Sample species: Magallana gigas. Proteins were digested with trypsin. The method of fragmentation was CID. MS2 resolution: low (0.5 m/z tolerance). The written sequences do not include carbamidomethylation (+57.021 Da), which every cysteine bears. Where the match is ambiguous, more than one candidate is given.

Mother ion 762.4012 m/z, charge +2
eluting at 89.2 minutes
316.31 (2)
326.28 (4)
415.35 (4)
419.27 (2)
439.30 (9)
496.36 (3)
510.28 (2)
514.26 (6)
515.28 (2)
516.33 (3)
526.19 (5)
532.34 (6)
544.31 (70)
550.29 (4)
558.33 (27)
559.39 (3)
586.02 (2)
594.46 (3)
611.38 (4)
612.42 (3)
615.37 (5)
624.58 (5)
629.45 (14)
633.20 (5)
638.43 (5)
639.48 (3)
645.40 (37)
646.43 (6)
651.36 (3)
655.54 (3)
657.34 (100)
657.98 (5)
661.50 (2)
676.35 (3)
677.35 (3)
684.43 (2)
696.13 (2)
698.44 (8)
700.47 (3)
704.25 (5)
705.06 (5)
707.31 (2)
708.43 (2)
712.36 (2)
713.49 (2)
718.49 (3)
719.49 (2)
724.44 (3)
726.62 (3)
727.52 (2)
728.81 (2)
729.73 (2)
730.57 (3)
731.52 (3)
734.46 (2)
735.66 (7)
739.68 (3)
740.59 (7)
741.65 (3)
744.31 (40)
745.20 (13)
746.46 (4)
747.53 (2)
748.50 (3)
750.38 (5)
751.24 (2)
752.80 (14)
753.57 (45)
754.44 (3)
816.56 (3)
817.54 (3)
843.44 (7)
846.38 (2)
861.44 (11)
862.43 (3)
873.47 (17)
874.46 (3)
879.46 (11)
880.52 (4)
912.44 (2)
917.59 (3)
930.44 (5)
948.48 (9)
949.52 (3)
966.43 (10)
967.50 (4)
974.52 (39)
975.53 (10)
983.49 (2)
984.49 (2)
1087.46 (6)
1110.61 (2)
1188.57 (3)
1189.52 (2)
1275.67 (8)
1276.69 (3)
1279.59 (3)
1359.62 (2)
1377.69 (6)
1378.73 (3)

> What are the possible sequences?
{"TFSTLTDLSPNTVK": "high, 99%"}

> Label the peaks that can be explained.
419.27 = b4-H2O, 532.34 = b5-H2O, 544.31 = y10(2+), 550.29 = b5, 558.33 = y5, 559.39 = y5 isotope, 629.45 = y12-H2O(2+), 645.40 = y6, 646.43 = y6 isotope, 651.36 = b6, 753.57 = prec-H2O(2+), 861.44 = b8-H2O, 862.43 = b8-H2O isotope, 873.47 = y8, 874.46 = y8 isotope, 879.46 = b8, 880.52 = b8 isotope, 948.48 = b9-H2O, 949.52 = b9-H2O isotope, 966.43 = b9, 967.50 = b9 isotope, 974.52 = y9, 975.53 = y9 isotope, 1188.57 = y11, 1189.52 = y11 isotope, 1275.67 = y12, 1276.69 = y12 isotope, 1359.62 = b13-H2O, 1377.69 = b13, 1378.73 = b13 isotope